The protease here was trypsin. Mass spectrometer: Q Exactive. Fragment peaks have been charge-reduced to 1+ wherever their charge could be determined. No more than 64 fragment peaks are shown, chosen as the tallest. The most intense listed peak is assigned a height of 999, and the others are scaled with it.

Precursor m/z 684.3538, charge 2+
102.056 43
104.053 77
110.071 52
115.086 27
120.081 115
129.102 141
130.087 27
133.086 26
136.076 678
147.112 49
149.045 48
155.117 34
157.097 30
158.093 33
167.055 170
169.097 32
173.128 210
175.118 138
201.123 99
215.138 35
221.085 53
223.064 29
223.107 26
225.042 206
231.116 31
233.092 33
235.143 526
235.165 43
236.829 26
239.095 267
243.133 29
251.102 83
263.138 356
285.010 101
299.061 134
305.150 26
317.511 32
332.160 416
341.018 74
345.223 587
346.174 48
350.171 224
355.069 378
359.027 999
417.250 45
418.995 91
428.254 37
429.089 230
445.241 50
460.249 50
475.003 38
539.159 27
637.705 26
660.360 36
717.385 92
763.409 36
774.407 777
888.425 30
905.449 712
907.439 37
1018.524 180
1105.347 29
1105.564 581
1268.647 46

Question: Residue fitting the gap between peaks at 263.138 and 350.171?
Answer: The residue mass of serine (S) is 87.032, which matches the gap of 87.033.

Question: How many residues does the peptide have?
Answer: Its length is 13 residues.

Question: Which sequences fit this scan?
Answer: VYSIMGGSIDGLR - 99%

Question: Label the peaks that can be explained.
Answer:
Imm-M: 104.053
Imm-Y: 136.076
y1-NH3: 158.093
internal SI-CO: 173.128
y1: 175.118
internal SI: 201.123
internal YS-CO: 223.107
internal YS-H2O: 233.092
a2: 235.143
internal YS: 251.102
b2: 263.138
b3-H2O: 332.160
y3: 345.223
b3: 350.171
b4-H2O: 445.241
y4: 460.249
y6: 660.360
y7: 717.385
y8: 774.407
y9-NH3: 888.425
y9: 905.449
y10: 1018.524
y11: 1105.564

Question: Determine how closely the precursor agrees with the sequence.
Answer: The m/z should be 684.3530 in theory, so the error is +1.1 ppm.

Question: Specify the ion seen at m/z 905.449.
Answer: The peak at m/z 905.449 is the ion y9, which here means the last 9 residues (MGGSIDGLR), charge 1+.

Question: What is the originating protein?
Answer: Protein transport protein Sec31A (Sec31a, Q9Z2Q1), residues 330 to 342.

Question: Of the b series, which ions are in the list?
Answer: b2 and b3.